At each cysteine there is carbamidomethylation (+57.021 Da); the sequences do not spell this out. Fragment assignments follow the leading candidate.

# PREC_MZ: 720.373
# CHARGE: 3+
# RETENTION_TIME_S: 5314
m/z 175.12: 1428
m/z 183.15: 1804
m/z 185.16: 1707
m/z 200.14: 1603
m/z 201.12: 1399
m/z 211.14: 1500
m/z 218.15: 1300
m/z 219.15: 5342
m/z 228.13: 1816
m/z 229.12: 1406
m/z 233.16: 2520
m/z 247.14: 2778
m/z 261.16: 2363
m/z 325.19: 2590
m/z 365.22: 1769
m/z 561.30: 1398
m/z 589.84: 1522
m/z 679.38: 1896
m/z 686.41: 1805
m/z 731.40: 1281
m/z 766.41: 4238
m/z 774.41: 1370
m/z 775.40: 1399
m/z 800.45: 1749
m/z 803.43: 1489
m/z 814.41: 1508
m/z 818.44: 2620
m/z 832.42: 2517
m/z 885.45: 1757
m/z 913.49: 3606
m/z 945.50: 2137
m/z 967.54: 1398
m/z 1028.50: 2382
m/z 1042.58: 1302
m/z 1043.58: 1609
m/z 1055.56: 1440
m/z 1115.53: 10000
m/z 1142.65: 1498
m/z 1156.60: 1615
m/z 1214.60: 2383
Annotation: {"int. PI-CO": 183.15, "y2-H2O": 200.14, "y2-NH3": 201.12, "int. PI": 211.14, "y2": 218.15, "a2": 219.15, "int. IN": 228.13, "int. LF-CO": 233.16, "b2": 247.14, "int. LF": 261.16, "int. PIN": 325.19, "y3": 365.22, "y6": 679.38, "y7": 766.41, "b8-H2O": 814.41, "b8": 832.42, "b9": 945.50, "y9": 1028.50, "y10": 1115.53, "y11": 1214.60}
Proposed sequence: VFSSSPINLVSDFSSNLFAK
How sure: 0.99
Mods: none
Molecular formula: C99H151N23O31
Calculated monoisotopic mass: 2158.0946 Da
Bonds covered: 9 of 19
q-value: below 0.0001
Order not shown by the fragments: V1-F2, S3-N8, D12-F13, S15-L17, A19-K20

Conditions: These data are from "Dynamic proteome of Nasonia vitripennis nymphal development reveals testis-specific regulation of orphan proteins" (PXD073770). The sample originates from Nasonia vitripennis. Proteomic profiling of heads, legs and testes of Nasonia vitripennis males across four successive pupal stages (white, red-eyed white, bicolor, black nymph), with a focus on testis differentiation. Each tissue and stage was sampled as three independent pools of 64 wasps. Peptides were generated by digestion with trypsin. The instrument in this experiment was Q Exactive HF.